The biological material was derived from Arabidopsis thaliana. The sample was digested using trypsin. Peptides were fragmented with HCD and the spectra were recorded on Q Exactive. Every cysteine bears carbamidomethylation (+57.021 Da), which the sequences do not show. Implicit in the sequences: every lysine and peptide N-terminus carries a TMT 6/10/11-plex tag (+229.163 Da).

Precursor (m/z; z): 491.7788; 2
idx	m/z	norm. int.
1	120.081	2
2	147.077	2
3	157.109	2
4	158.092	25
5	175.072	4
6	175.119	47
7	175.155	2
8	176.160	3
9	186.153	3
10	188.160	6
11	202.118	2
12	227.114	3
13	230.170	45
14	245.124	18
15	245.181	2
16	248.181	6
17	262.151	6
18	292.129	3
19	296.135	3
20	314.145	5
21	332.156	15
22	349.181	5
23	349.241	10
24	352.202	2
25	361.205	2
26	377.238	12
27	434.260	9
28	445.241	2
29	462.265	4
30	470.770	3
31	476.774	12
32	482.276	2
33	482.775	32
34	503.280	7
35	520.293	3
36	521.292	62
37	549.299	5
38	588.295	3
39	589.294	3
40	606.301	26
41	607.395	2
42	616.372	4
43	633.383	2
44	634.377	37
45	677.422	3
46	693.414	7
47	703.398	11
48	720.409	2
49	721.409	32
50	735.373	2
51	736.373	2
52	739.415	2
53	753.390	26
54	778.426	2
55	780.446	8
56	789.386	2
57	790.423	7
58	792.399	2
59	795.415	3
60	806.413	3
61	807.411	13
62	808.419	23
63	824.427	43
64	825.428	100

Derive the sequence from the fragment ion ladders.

The precursor has m/z 491.7788 and charge 2+, which gives a neutral mass of 981.543 Da.

y series, C-terminal end first, starting from the mass of water plus a proton (19.018):
y1 175.119: +156.101 = R
y2 262.151: +87.032 = S
y3 349.181: +87.030 = S
y4 462.265: +113.084 = L/I
y5 549.299: +87.034 = S
Mass difference, last y ion to MH+: 433.25 = maybe F + G, after taking off the terminal +229.16; order not shown

b ladder, starting at 1.007 for a proton, read from the N-terminus:
b1 377.238: +376.231 = F with the terminal +229.16
b2 434.260: +57.022 = G
b3 521.292: +87.032 = S
b4 634.377: +113.085 = L/I
b5 721.409: +87.032 = S
Last b ion to MH+ minus water: 243.13 = maybe R + S; order not shown

The matched peptide reads FGSISSR and has a calculated mass of 981.545 Da. Note that the steps do not separate L from I.

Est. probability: 98%
Matched peaks:
175.119,y1
262.151,y2
349.181,y3
462.265,y4
549.299,y5
377.238,b1
434.260,b2
521.292,b3
634.377,b4
721.409,b5
157.109,y1-H2O
158.092,y1-NH3
245.124,y2-NH3
332.156,y3-NH3
445.241,y4-NH3
589.294,y6-NH3
503.280,b3-H2O
703.398,b5-H2O
790.423,b6-H2O
349.241,a1
693.414,a5
482.775,prec-H2O^2+
147.077,internal-SS-CO
175.072,internal-SS
120.081,imm(F)
230.170,intact tag